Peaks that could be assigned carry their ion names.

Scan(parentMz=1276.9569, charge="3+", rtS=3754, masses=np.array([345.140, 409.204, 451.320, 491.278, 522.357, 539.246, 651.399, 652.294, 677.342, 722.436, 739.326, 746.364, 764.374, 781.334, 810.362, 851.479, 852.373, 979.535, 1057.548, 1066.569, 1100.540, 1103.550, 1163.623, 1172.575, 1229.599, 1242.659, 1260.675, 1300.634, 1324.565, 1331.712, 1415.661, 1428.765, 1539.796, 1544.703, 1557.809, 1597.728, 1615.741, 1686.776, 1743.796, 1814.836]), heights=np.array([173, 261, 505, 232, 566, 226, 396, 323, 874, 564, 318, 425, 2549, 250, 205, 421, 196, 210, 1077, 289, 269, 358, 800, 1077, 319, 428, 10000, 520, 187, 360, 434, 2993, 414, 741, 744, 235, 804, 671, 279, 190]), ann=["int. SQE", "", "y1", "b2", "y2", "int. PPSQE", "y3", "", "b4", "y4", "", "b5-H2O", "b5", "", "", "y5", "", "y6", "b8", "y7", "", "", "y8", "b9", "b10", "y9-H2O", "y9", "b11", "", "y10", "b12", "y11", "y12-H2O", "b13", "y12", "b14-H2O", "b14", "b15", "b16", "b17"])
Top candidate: (tmtpro)-GEGESPPVN(deam)GADEAAGATGDAIEPAPPSQEAEAK(tmtpro)
Confidence: secure
Modified residues: a TMTpro tag on the N-terminus, deamidation on N9 and a TMTpro tag on K34; Error: +0.5 ppm; Explained intensity: 93%; Backbone bonds with an ion: 25 of 33; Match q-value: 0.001

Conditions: Sample from Rattus norvegicus. Experimental condition: material: hippocampus; time: aged (70 weeks old at start); tmt mix: ethanol gavage and water gavage rats; fraction: 23. The proteins were cleaved with trypsin. MS/MS acquired on Q Exactive HF.